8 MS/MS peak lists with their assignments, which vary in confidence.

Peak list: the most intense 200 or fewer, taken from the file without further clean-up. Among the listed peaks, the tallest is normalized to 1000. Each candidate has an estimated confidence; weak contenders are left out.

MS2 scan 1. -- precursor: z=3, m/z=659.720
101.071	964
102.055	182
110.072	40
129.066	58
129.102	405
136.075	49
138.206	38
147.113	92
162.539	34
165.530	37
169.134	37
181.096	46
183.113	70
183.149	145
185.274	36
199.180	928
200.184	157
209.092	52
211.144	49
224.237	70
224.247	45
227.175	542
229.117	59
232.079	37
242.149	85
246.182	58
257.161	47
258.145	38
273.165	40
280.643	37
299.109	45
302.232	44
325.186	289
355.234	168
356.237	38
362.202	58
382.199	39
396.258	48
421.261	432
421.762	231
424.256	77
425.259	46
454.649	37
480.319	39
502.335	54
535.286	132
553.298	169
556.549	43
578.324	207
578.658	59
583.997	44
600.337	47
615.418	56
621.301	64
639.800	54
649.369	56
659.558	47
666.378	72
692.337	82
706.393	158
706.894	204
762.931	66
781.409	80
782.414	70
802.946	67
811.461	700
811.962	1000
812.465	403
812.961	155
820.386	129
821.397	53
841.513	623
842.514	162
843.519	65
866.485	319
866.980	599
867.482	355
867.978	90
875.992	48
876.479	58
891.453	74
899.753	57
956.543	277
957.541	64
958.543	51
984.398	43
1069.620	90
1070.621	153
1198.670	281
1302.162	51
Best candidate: LLQPLNVEIDPEIQKVK at M+1
Confidence: strong
Alternatives: none
Monoisotopic mass: 1975.1354 Da
Bonds covered: 13 of 16
Ions assigned:
- Q immonium, 101.07
- E immonium, 102.06
- y1-H2O, 129.10
- y1, 147.11
- PL-CO internal, 183.15
- a2, 199.18
- a2 iso1, 200.18
- PL internal, 211.14
- b2, 227.18
- VE internal, 229.12
- LQ internal, 242.15
- y2, 246.18
- QK internal, 257.16
- PLN internal, 325.19
- b3, 355.23
- b3 iso1, 356.24
- y7 2+, 421.26
- y7 2+ iso1, 421.76
- PLNV internal, 424.26
- PLNV internal iso1, 425.26
- y4, 502.34
- PLNVE internal, 553.30
- y15 3+, 584.00
- y5, 615.42
- y11 2+, 649.37
- PLNVEI internal, 666.38
- y12 2+, 706.39
- y12 2+ iso1, 706.89
- y13 2+, 762.93
- y14-NH3 2+, 802.95
- y14 2+, 811.46
- y14 2+ iso1, 811.96
- y14 2+ iso2, 812.47
- y14 2+ iso3, 812.96
- y7, 841.51
- y7 iso1, 842.51
- y7 iso2, 843.52
- y15-H2O 2+, 866.49
- y15-NH3 2+, 866.98
- y15-NH3 2+ iso1, 867.48
- y15-NH3 2+ iso2, 867.98
- y8, 956.54
- y8 iso1, 957.54
- y8 iso2, 958.54
- y9, 1069.62
- y9 iso1, 1070.62
- y10, 1198.67

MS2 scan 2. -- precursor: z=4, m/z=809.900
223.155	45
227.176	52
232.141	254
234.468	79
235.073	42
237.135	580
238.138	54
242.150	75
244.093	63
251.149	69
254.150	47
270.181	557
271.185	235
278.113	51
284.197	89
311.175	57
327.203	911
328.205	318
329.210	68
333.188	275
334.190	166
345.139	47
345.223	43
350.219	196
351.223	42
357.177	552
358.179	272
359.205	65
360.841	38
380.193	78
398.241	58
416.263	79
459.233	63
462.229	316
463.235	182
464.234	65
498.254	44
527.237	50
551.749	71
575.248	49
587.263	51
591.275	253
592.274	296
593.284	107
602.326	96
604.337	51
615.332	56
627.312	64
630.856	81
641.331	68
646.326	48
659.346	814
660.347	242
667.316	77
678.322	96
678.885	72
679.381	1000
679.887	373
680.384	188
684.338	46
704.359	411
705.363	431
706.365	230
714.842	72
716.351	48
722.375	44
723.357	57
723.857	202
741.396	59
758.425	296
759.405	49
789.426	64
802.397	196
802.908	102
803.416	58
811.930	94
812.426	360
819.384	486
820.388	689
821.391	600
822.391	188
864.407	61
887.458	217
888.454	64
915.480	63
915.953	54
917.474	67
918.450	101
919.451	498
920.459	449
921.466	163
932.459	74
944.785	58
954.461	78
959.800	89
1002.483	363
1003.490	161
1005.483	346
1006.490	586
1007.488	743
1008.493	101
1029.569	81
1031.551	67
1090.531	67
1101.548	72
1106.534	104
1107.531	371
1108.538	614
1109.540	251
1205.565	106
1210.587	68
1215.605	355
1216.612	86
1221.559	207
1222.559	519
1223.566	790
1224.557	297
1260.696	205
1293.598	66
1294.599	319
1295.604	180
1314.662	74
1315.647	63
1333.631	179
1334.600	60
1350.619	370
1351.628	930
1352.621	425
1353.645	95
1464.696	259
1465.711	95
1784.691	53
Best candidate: QKTGTAEMSSILEERILGADTSVDLEETGR
Confidence: strong
Alternatives: none
Monoisotopic mass: 3235.5878 Da
Bonds covered: 11 of 29
Ions assigned:
- y2, 232.14
- y3, 333.19
- y4, 462.23
- y4 iso1, 463.24
- y4 iso2, 464.23
- y5, 591.28
- y6, 704.36
- b7, 716.35
- y7, 819.38
- y8, 918.45
- b28 3+, 1002.48
- y9, 1005.48
- y10, 1106.53
- y11, 1221.56
- b25-H2O 2+, 1314.66

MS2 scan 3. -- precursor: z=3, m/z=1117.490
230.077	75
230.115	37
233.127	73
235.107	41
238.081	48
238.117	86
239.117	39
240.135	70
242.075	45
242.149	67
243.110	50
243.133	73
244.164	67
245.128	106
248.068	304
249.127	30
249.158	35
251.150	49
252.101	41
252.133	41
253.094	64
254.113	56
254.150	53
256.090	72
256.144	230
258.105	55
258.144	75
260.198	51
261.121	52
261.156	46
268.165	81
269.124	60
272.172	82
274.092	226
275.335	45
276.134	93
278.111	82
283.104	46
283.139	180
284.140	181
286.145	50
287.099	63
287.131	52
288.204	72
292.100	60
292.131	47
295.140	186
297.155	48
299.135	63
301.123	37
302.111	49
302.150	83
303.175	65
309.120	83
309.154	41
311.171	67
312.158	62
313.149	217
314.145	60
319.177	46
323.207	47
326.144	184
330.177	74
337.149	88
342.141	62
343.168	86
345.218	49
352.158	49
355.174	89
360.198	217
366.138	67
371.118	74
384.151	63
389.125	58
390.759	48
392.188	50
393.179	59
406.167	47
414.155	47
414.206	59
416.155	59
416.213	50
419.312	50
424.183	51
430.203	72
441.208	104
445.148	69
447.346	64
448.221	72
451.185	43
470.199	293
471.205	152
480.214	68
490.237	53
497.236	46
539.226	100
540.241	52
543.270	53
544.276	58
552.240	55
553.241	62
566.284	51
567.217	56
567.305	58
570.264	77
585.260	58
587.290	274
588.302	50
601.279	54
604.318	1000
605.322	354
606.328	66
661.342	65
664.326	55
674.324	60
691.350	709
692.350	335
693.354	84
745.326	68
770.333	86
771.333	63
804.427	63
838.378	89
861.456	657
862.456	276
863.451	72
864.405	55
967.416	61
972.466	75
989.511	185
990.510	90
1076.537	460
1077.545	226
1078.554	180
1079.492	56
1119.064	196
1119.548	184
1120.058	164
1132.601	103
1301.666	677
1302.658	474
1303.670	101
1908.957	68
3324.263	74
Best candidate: SC[Carbamidomethyl]NTPWADN[Deamidated]WLVDTGDSEPQSQGLSPFGQR
Confidence: moderate
Alternatives: SC[Carbamidomethyl]NTPWADNWLVDTGDSEPQSQGLSPFGQR at M+1, very weak
Ions assigned for the first candidate:
- GLS-H2O internal, 240.14
- PF internal, 245.13
- b2, 248.07
- PW-CO internal, 256.14
- GLS internal, 258.14
- PW internal, 284.14
- y2-NH3, 286.15
- NTP-H2O internal, 295.14
- N[Deamidated]W internal, 302.11
- PFG internal, 302.15
- y2, 303.18
- NTP internal, 313.15
- y3-NH3, 343.17
- PWA internal, 355.17
- y3, 360.20
- DTGD internal, 389.13
- PFGQ internal, 430.20
- PQSQ internal, 441.21
- b4-H2O, 445.15
- PWAD internal, 470.20
- PWAD internal iso1, 471.21
- y4-NH3, 490.24
- y5-NH3, 587.29
- y5, 604.32
- y5 iso1, 605.32
- y5 iso2, 606.33
- y6-NH3, 674.32
- y6, 691.35
- y6 iso1, 692.35
- y6 iso2, 693.35
- y7, 804.43
- y8, 861.46
- y8 iso1, 862.46
- y9, 989.51
- y9 iso1, 990.51
- y10, 1076.54
- y10 iso1, 1077.55
- y10 iso2, 1078.55
- y12, 1301.67
- y12 iso1, 1302.66
- y12 iso2, 1303.67

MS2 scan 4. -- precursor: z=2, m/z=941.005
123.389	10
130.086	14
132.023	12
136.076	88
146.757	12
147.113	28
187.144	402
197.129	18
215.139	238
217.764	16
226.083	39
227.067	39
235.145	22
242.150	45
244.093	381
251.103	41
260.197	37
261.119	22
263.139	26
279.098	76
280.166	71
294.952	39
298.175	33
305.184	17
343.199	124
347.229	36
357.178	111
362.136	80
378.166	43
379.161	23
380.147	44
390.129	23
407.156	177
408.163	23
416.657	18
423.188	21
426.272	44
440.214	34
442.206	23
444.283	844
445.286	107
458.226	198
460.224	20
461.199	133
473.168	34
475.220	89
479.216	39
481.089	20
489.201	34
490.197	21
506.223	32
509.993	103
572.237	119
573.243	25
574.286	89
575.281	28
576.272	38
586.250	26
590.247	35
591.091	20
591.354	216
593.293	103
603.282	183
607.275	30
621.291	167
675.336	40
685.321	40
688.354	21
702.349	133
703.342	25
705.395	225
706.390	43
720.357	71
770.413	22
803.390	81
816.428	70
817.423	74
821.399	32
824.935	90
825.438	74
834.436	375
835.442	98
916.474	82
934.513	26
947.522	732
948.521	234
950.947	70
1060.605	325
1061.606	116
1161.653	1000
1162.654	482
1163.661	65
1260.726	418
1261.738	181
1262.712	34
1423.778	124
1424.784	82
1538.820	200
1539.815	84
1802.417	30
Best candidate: TLQDYVTIIENFPSLK
Confidence: very strong
Alternatives: none
Monoisotopic mass: 1879.9931 Da
Bonds covered: 14 of 15
Ions assigned:
- y1-NH3, 130.09
- Y immonium, 136.08
- y1, 147.11
- a2, 187.14
- b2-H2O, 197.13
- b2, 215.14
- YV-CO internal, 235.15
- LQ internal, 242.15
- QD internal, 244.09
- DY-CO internal, 251.10
- y2, 260.20
- YV internal, 263.14
- DY internal, 279.10
- PSL-H2O internal, 280.17
- PSL internal, 298.18
- b3, 343.20
- y3, 347.23
- LQD internal, 357.18
- DYV internal, 378.17
- QDY internal, 407.16
- QDY internal iso1, 408.16
- y4-H2O, 426.27
- b4-H2O, 440.21
- y4, 444.28
- y4 iso1, 445.29
- b4, 458.23
- DYVT internal, 479.22
- QDYV internal, 506.22
- y5, 591.35
- a5, 593.29
- b5-H2O, 603.28
- b5, 621.29
- b6-H2O, 702.35
- y6, 705.40
- b6, 720.36
- b7-H2O, 803.39
- y7-H2O, 816.43
- b7, 821.40
- y14-H2O 2+, 824.94
- y14-H2O 2+ iso1, 825.44
- y7, 834.44
- y7 iso1, 835.44
- b8-H2O, 916.47
- y8, 947.52
- y8 iso1, 948.52
- y9, 1060.61
- y9 iso1, 1061.61
- y10, 1161.65
- y10 iso1, 1162.65
- y10 iso2, 1163.66
- y11, 1260.73
- y11 iso1, 1261.74
- y12, 1423.78
- y12 iso1, 1424.78
- y13, 1538.82
- y13 iso1, 1539.82

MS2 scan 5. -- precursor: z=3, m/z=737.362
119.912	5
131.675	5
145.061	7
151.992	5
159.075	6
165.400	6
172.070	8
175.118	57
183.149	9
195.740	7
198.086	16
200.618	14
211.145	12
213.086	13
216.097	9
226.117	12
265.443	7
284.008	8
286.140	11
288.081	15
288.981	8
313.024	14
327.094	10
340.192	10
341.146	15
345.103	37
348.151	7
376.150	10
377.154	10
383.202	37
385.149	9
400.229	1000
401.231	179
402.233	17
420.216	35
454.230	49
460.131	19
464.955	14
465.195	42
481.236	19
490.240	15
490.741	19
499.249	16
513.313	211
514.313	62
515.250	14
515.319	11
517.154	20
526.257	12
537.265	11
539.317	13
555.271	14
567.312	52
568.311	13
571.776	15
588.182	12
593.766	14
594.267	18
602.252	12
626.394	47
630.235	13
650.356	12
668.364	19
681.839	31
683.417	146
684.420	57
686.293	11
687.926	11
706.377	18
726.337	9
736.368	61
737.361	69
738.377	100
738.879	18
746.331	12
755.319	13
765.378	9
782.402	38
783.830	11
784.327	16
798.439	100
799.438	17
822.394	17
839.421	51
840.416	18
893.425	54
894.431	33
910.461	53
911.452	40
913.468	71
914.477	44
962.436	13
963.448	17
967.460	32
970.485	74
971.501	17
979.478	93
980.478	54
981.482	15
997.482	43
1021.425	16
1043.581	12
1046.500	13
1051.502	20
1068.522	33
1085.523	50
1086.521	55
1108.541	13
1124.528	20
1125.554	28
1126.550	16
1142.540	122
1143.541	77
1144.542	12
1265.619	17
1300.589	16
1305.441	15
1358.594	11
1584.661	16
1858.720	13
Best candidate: LPENLTNGASAGN[Deamidated]GDDGLIPQR
Confidence: very strong
Alternatives: none
Monoisotopic mass: 2209.0611 Da
Bonds covered: 19 of 21
Ions assigned:
- AS internal, 159.08
- NG internal, 172.07
- y1, 175.12
- a2, 183.15
- TN-H2O internal, 198.09
- y3 2+, 200.62
- b2, 211.15
- TN internal, 216.10
- PQ internal, 226.12
- DGL internal, 286.14
- N[Deamidated]GD internal, 288.08
- b3, 340.19
- PEN internal, 341.15
- GN[Deamidated]GD internal, 345.10
- y3-NH3, 383.20
- y3, 400.23
- y3 iso1, 401.23
- y3 iso2, 402.23
- b4, 454.23
- y4, 513.31
- y4 iso1, 514.31
- y4 iso2, 515.32
- a5, 539.32
- PENLT internal, 555.27
- b5, 567.31
- b5 iso1, 568.31
- y11 2+, 571.78
- y5, 626.39
- b6-H2O, 650.36
- b6, 668.36
- y6, 683.42
- y6 iso1, 684.42
- parent 3+, 737.36
- b7-NH3, 765.38
- b7, 782.40
- y7, 798.44
- y7 iso1, 799.44
- y17 2+, 822.39
- b8, 839.42
- b9-NH3, 893.43
- b9-NH3 iso1, 894.43
- b9, 910.46
- y8, 913.47
- y8 iso1, 914.48
- y9, 970.49
- b10-H2O, 979.48
- b10-H2O iso1, 980.48
- b10-H2O iso2, 981.48
- b10, 997.48
- b11-NH3, 1051.50
- b11, 1068.52
- y10, 1085.52
- y10 iso1, 1086.52
- b12-NH3, 1108.54
- y11-H2O, 1124.53
- b12, 1125.55
- b12 iso1, 1126.55
- y11, 1142.54
- y11 iso1, 1143.54
- y11 iso2, 1144.54
- y13, 1300.59
- b17, 1584.66

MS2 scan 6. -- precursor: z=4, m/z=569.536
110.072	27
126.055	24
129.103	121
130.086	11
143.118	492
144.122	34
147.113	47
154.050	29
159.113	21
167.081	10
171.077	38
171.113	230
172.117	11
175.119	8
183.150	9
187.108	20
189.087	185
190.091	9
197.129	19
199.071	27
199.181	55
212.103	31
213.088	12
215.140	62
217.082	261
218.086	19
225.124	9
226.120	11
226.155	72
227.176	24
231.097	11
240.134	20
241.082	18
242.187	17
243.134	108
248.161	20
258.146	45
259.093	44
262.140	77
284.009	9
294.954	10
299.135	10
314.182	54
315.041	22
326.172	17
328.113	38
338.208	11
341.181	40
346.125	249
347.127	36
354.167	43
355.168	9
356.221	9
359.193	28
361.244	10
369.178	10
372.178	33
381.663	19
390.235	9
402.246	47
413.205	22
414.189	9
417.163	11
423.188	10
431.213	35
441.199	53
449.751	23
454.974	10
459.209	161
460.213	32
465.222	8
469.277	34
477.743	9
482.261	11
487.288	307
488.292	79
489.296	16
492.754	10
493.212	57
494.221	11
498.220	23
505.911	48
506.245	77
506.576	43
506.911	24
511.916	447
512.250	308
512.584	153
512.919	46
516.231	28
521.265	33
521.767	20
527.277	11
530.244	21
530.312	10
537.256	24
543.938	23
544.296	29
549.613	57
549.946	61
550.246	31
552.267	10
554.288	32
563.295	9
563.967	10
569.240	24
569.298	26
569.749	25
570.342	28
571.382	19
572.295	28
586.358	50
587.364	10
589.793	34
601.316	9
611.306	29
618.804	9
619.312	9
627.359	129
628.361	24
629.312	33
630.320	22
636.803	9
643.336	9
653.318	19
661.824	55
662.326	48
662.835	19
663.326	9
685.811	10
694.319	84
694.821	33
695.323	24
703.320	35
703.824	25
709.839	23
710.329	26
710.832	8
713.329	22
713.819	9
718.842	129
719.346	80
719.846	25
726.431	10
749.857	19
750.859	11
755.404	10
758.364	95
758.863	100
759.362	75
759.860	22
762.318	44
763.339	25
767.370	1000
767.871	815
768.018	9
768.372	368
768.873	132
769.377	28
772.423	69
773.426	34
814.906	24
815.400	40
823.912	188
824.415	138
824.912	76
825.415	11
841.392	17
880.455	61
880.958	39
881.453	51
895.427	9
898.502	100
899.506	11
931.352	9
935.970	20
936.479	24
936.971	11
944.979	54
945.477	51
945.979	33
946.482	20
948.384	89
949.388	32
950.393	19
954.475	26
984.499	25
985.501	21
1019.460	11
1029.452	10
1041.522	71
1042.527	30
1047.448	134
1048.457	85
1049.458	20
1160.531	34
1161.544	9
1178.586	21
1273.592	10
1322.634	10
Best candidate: AVSEELLPNSGHGPDGEVPKDK
Confidence: very strong
Alternatives: none
Monoisotopic mass: 2274.1128 Da
Bonds covered: 17 of 21
Ions assigned:
- H immonium, 110.07
- y1-H2O, 129.10
- y1-NH3, 130.09
- a2, 143.12
- a2 iso1, 144.12
- y1, 147.11
- b2, 171.11
- b2 iso1, 172.12
- y3-NH3 2+, 187.11
- SE-CO internal, 189.09
- SE-CO internal iso1, 190.09
- VP internal, 197.13
- SE-H2O internal, 199.07
- LL-CO internal, 199.18
- PN internal, 212.10
- PD internal, 213.09
- EL-CO internal, 215.14
- SE internal, 217.08
- SE internal iso1, 218.09
- EL-H2O internal, 225.12
- PK internal, 226.16
- LL internal, 227.18
- EE-CO internal, 231.10
- b3-H2O, 240.13
- EE-H2O internal, 241.08
- EL internal, 243.13
- b3, 258.15
- EE internal, 259.09
- y2, 262.14
- PNS internal, 299.14
- EVP internal, 326.17
- SEE-H2O internal, 328.11
- ELL-H2O internal, 338.21
- PKD internal, 341.18
- SEE internal, 346.13
- SEE internal iso1, 347.13
- EEL-H2O internal, 354.17
- EEL-H2O internal iso1, 355.17
- ELL internal, 356.22
- b4-H2O, 369.18
- EEL internal, 372.18
- y3, 390.24
- SEEL internal, 459.21
- SEEL internal iso1, 460.21
- y4-H2O, 469.28
- y4, 487.29
- y4 iso1, 488.29
- y4 iso2, 489.30
- y9 2+, 492.75
- b5-H2O, 498.22
- y15 3+, 511.92
- y15 3+ iso1, 512.25
- y15 3+ iso2, 512.58
- y15 3+ iso3, 512.92
- b5, 516.23
- y10 2+, 521.27
- y10 2+ iso1, 521.77
- y16 3+, 549.61
- y16 3+ iso1, 549.95
- y5, 586.36
- y5 iso1, 587.36
- y11 2+, 589.79
- b6-H2O, 611.31
- b6, 629.31
- b6 iso1, 630.32
- y13 2+, 661.82
- y13 2+ iso1, 662.33
- y14-H2O 2+, 709.84
- y14-NH3 2+, 710.33
- y14-NH3 2+ iso1, 710.83
- y14 2+, 718.84
- y14 2+ iso1, 719.35
- y14 2+ iso2, 719.85
- y15-H2O 2+, 758.36
- y15-NH3 2+, 758.86
- y15-NH3 2+ iso1, 759.36
- y15-NH3 2+ iso2, 759.86
- y15 2+, 767.37
- y15 2+ iso1, 767.87
- y15 2+ iso2, 768.37
- y15 2+ iso3, 768.87
- y7, 772.42
- y7 iso1, 773.43
- y16-H2O 2+, 814.91
- y16-NH3 2+, 815.40
- y16 2+, 823.91
- y16 2+ iso1, 824.42
- y16 2+ iso2, 824.91
- y16 2+ iso3, 825.42
- y17 2+, 880.46
- y17 2+ iso1, 880.96
- y17 2+ iso2, 881.45
- y18-H2O 2+, 935.97
- y18-H2O 2+ iso1, 936.48
- y18 2+, 944.98
- y18 2+ iso1, 945.48
- y18 2+ iso2, 945.98
- y18 2+ iso3, 946.48
- y9, 984.50
- y9 iso1, 985.50
- y10, 1041.52
- y10 iso1, 1042.53
- y11, 1178.59
- y13, 1322.63

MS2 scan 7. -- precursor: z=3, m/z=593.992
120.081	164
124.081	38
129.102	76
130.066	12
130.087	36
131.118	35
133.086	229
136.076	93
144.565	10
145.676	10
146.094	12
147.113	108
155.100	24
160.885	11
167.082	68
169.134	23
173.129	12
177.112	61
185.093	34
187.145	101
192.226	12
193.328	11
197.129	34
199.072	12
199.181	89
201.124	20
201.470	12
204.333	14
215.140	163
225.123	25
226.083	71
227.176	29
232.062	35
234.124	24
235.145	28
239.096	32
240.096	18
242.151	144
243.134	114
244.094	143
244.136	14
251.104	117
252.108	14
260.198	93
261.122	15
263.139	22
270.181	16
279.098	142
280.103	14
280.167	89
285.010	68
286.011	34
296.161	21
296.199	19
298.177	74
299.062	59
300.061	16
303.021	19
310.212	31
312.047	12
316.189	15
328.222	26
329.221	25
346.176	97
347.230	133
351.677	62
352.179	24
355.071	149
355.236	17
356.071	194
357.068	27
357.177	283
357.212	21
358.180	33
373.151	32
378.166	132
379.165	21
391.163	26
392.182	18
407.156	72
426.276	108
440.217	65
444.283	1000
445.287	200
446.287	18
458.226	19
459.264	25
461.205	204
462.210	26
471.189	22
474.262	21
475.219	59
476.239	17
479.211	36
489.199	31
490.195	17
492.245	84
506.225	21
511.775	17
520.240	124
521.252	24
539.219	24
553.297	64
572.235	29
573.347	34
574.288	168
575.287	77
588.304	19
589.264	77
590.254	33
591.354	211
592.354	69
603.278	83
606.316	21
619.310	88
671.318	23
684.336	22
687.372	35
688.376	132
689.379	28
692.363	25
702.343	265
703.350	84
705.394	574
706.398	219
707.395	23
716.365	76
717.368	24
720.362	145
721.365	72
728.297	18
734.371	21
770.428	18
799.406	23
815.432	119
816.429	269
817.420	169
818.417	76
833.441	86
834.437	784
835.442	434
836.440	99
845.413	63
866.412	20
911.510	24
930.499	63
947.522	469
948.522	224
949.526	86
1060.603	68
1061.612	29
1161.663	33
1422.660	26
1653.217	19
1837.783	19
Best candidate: LQDYVTIIENFPSLK
Confidence: very strong
Alternatives: none
Monoisotopic mass: 1778.9455 Da
Bonds covered: 13 of 14
Ions assigned:
- F immonium, 120.08
- y1-H2O, 129.10
- y1-NH3, 130.09
- Y immonium, 136.08
- y1, 147.11
- PS-H2O internal, 167.08
- VT-CO internal, 173.13
- PS internal, 185.09
- TI-CO internal, 187.15
- TI-H2O internal, 197.13
- II-CO internal, 199.18
- VT internal, 201.12
- TI internal, 215.14
- b2-NH3, 225.12
- II internal, 227.18
- YV-CO internal, 235.15
- b2, 242.15
- IE internal, 243.13
- QD internal, 244.09
- IE internal iso1, 244.14
- DY-CO internal, 251.10
- DY-CO internal iso1, 252.11
- y2, 260.20
- YV internal, 263.14
- DY internal, 279.10
- DY internal iso1, 280.10
- PSL-H2O internal, 280.17
- PSL internal, 298.18
- TII-H2O internal, 310.21
- TII internal, 328.22
- y3-H2O, 329.22
- y3, 347.23
- b3, 357.18
- b3 iso1, 358.18
- ENF-H2O internal, 373.15
- DYV internal, 378.17
- ENF internal, 391.16
- QDY internal, 407.16
- y4-H2O, 426.28
- y4, 444.28
- y4 iso1, 445.29
- y4 iso2, 446.29
- y8 2+, 474.26
- a4, 492.25
- QDYV internal, 506.23
- b4, 520.24
- y5, 591.35
- y5 iso1, 592.35
- b5, 619.31
- a6, 692.36
- b6-H2O, 702.34
- b6-H2O iso1, 703.35
- y6, 705.39
- y6 iso1, 706.40
- y6 iso2, 707.40
- b6, 720.36
- b6 iso1, 721.37
- b7-H2O, 815.43
- b7, 833.44
- y7, 834.44
- y7 iso1, 835.44
- y7 iso2, 836.44
- y8-NH3, 930.50
- y8, 947.52
- y8 iso1, 948.52
- y8 iso2, 949.53
- y9, 1060.60
- y9 iso1, 1061.61
- y10, 1161.66

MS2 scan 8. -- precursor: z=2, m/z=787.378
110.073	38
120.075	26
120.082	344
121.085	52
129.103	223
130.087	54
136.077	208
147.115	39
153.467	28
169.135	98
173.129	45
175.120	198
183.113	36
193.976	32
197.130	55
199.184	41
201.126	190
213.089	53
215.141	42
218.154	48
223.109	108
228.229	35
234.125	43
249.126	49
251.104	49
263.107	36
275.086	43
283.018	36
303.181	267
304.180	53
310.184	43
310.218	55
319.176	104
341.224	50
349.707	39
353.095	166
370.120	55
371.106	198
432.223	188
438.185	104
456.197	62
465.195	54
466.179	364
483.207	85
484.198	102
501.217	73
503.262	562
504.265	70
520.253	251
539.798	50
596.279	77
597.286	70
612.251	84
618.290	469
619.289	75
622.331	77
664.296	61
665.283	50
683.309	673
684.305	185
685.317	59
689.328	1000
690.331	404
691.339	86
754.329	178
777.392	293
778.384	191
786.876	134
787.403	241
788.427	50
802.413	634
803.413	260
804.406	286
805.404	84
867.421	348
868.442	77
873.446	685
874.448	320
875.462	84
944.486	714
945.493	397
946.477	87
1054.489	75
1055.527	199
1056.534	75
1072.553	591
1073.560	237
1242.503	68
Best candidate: [Carbamyl]-C[Carbamidomethyl]ANLQAAIADAEQR
Confidence: very strong
Alternatives: none
Monoisotopic mass: 1572.7315 Da
Bonds covered: 11 of 13
Ions assigned:
- y1, 175.12
- b2, 275.09
- y2, 303.18
- y3, 432.22
- b4-H2O, 484.20
- y4, 503.26
- y4 iso1, 504.27
- y5, 618.29
- y5 iso1, 619.29
- y6, 689.33
- y6 iso1, 690.33
- y6 iso2, 691.34
- y7, 802.41
- y7 iso1, 803.41
- b8-H2O, 867.42
- y8, 873.45
- y8 iso1, 874.45
- y9, 944.49
- y9 iso1, 945.49
- y10-NH3, 1055.53
- y10-NH3 iso1, 1056.53
- y10, 1072.55
- y10 iso1, 1073.56

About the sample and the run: The sample was taken from Homo sapiens. Peptides were fragmented with HCD.